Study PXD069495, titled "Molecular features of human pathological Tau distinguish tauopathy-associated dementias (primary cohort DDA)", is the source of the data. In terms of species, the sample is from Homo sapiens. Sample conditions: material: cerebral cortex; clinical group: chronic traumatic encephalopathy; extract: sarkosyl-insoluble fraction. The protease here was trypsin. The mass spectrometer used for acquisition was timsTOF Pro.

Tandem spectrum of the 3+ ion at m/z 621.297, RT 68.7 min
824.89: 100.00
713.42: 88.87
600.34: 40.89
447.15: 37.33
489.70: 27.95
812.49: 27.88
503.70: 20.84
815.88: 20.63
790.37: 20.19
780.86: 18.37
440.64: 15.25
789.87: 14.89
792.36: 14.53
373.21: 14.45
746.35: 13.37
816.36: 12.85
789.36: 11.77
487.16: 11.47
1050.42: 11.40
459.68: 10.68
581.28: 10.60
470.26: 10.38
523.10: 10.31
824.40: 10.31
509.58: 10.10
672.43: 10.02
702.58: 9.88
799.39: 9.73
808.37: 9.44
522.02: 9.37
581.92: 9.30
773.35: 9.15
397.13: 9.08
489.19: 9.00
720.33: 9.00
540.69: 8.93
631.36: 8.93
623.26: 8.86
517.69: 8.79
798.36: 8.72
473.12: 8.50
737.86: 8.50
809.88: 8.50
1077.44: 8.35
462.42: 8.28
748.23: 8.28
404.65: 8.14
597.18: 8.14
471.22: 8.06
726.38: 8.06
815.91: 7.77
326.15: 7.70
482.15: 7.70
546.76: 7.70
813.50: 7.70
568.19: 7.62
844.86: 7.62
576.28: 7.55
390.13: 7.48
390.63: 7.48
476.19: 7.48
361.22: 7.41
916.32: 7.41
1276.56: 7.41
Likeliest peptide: TLASAGGPDNLVLLNPEK plus an iron(III) ion in place of three protons (+52.911 Da), site not determined (0.40); other (0.60)
Peaks accounted for:
824.89: 100.00 = ?
713.42: 88.87 = y6
600.34: 40.89 = y5
447.15: 37.33 = ?
489.70: 27.95 = ?
812.49: 27.88 = y7
503.70: 20.84 = ?
815.88: 20.63 = y16-NH3(2+)
790.37: 20.19 = ?
780.86: 18.37 = ?
440.64: 15.25 = ?
789.87: 14.89 = ?
792.36: 14.53 = ?
373.21: 14.45 = b4
746.35: 13.37 = ?
816.36: 12.85 = ?
789.36: 11.77 = ?
487.16: 11.47 = ?
1050.42: 11.40 = b11
459.68: 10.68 = ?
581.28: 10.60 = ?
470.26: 10.38 = ?
523.10: 10.31 = ?
824.40: 10.31 = ?
509.58: 10.10 = ?
672.43: 10.02 = ?
702.58: 9.88 = ?
799.39: 9.73 = ?
808.37: 9.44 = ?
522.02: 9.37 = ?
581.92: 9.30 = ?
773.35: 9.15 = ?
397.13: 9.08 = ?
489.19: 9.00 = ?
720.33: 9.00 = ?
540.69: 8.93 = ?
631.36: 8.93 = ?
623.26: 8.86 = ?
517.69: 8.79 = ?
798.36: 8.72 = ?
473.12: 8.50 = ?
737.86: 8.50 = ?
809.88: 8.50 = ?
1077.44: 8.35 = ?
462.42: 8.28 = ?
748.23: 8.28 = ?
404.65: 8.14 = ?
597.18: 8.14 = ?
471.22: 8.06 = ?
726.38: 8.06 = ?
815.91: 7.77 = ?
326.15: 7.70 = ?
482.15: 7.70 = ?
546.76: 7.70 = ?
813.50: 7.70 = ?
568.19: 7.62 = ?
844.86: 7.62 = ?
576.28: 7.55 = ?
390.13: 7.48 = ?
390.63: 7.48 = ?
476.19: 7.48 = ?
361.22: 7.41 = ?
916.32: 7.41 = ?
1276.56: 7.41 = ?